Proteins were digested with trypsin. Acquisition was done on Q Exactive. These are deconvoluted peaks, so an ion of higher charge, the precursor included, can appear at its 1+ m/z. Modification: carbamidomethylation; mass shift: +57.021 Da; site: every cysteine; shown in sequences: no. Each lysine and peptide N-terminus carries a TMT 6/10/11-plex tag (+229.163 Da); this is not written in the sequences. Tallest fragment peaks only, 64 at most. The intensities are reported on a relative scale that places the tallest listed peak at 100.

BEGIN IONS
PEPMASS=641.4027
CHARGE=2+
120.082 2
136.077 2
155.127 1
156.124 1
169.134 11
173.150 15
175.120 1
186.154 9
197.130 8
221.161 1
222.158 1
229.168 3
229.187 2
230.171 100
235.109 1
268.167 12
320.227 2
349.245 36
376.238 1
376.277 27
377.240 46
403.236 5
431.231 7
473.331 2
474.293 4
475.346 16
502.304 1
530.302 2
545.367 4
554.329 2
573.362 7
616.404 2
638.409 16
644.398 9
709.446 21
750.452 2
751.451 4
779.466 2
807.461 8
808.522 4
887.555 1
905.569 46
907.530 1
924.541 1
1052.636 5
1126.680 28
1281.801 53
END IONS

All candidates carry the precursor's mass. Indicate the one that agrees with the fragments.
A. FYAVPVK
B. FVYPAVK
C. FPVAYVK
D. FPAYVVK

Choice C (FPVAYVK). b and y ions with a match: 5 for A, 5 for B, 11 for C and 7 for D.

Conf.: 0.99
Assigned peaks: intact tag = 230.171, p = 1281.801, b1 = 377.240, y6 = 905.569, a1 = 349.245, y1 = 376.277, y4 = 709.446, y3 = 638.409, y2 = 475.346, int(PVA) = 268.167, int(PV-CO) = 169.134, b4 = 644.398, int(PV) = 197.130, b5 = 807.461, b3 = 573.362, int(PVAY) = 431.231, y5 = 808.522, a3 = 545.367, b2 = 474.293, immonium Y = 136.077, a5 = 779.466, int(PVAYV) = 530.302, a4 = 616.404, immonium F = 120.082, int(AY) = 235.109